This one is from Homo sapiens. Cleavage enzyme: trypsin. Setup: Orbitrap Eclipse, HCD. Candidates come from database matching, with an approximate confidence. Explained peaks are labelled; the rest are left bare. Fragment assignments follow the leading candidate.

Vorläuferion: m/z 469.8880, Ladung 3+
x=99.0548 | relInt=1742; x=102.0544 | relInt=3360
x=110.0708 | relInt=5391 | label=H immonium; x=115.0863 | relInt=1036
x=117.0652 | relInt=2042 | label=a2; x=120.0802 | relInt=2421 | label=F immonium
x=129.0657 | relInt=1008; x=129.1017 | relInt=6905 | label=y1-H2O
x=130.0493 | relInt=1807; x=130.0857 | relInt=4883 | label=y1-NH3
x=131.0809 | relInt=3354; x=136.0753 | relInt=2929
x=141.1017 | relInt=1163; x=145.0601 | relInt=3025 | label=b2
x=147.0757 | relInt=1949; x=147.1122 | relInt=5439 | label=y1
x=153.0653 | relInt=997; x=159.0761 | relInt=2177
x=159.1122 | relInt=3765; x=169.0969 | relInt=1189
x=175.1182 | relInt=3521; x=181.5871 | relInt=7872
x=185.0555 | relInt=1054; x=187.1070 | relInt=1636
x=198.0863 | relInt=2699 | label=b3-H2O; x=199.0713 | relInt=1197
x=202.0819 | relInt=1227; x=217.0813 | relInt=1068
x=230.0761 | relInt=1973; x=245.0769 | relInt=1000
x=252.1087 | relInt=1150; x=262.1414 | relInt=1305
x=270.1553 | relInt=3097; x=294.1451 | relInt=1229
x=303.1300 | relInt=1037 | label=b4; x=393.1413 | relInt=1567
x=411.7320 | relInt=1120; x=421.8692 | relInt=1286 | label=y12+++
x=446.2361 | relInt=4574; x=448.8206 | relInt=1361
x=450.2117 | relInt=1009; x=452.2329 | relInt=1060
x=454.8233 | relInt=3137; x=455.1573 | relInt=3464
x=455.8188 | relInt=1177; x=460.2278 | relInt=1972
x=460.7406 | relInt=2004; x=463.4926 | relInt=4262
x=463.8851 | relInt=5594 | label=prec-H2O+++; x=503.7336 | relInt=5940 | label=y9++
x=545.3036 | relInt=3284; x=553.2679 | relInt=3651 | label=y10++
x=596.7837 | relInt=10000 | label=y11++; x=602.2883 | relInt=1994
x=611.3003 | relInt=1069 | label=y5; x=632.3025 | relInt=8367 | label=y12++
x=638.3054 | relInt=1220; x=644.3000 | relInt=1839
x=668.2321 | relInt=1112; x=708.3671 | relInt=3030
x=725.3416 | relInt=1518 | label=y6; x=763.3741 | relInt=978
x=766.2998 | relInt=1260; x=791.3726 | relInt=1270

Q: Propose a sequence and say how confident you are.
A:
1. GSASVGSHNFDTTK (prob. 99%)